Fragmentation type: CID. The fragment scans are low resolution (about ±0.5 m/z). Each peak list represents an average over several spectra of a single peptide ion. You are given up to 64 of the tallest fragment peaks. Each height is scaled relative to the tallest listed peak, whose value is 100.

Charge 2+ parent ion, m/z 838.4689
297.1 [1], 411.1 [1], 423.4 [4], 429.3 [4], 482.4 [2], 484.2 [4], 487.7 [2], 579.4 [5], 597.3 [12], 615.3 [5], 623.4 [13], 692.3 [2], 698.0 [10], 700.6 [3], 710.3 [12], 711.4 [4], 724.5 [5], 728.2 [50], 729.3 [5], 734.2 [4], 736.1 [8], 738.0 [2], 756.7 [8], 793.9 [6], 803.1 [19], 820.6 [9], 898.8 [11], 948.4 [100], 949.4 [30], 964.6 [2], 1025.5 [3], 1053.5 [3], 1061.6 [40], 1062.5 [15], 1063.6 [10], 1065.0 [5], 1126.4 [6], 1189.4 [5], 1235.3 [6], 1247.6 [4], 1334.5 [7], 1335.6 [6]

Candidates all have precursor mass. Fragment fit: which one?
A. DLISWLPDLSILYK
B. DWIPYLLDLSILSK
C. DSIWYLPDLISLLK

(A)

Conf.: 99%
Annotated peaks: 411.1 b4-H2O, 429.3 b4, 597.3 b5-H2O, 623.4 y5, 710.3 b6-H2O, 711.4 b6-H2O iso1, 724.5 y12++, 728.2 b6, 729.3 b6 iso1, 736.1 y6, 948.4 y8, 949.4 y8 iso1, 1025.5 a9, 1053.5 b9, 1061.6 y9, 1062.5 y9 iso1, 1247.6 y10, 1334.5 y11, 1335.6 y11 iso1